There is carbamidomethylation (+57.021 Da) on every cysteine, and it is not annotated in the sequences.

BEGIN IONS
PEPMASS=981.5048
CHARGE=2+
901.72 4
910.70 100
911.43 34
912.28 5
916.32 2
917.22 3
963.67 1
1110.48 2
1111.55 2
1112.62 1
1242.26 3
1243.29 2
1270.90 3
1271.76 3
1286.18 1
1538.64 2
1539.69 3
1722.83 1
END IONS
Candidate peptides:
1) AAPPSPFGDIFSGPDLFVK: low, 60%
Precursor neutral mass: 1960.995 Da
Assignments:
| m/z | ion |
|---|---|
| 901.72 | y(17)-18^2 |
| 910.70 | y(17)^2 |
| 1538.64 | y(14) |
| 1539.69 | y(14) 13C |

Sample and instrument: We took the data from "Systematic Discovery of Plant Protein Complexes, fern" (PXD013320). Organism of origin: Ceratopteris richardii. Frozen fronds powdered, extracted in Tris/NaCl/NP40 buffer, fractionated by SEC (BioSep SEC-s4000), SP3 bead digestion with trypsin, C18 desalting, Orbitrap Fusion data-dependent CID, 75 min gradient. Experimental condition: run type: fraction series; material: frond extract; extract: native extract, size exclusion chromatography. Proteolysis: trypsin. Recorded on Orbitrap Fusion. Low-resolution MS/MS; allow 0.5 m/z on fragment masses.